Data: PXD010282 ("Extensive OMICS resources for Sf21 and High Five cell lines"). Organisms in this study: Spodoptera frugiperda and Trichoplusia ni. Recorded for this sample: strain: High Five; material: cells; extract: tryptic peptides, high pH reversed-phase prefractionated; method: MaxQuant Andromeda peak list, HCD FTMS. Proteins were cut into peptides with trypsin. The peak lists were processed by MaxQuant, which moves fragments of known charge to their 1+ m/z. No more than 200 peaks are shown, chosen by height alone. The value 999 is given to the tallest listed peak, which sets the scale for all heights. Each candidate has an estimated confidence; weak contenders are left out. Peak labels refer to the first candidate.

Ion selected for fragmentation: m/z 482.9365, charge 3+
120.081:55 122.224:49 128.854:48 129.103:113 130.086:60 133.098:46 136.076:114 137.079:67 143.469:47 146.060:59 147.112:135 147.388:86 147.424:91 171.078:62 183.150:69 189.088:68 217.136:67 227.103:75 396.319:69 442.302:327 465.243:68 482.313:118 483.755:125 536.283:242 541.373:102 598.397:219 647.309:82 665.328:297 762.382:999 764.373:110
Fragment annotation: 147.112 -> y1 | 465.243 -> y3 | 536.283 -> y4 | 665.328 -> y5 | 762.382 -> y6 | 442.302 -> b4 | 541.373 -> b5 | 598.397 -> b6 | 129.103 -> y1-H2O | 130.086 -> y1-NH3 | 647.309 -> y5-H2O | 227.103 -> int(PE)
Rank 1: KVTIVGSPEAQW[Trp->Kynurenin]K (0.85)
Molecular formula: C65H107N17O20
Calculated monoisotopic mass: 1445.7878 Da
Error: -0.1 ppm
Matched intensity: 67%
Bond coverage: 8 of 12
Neutral mass: 1445.788 Da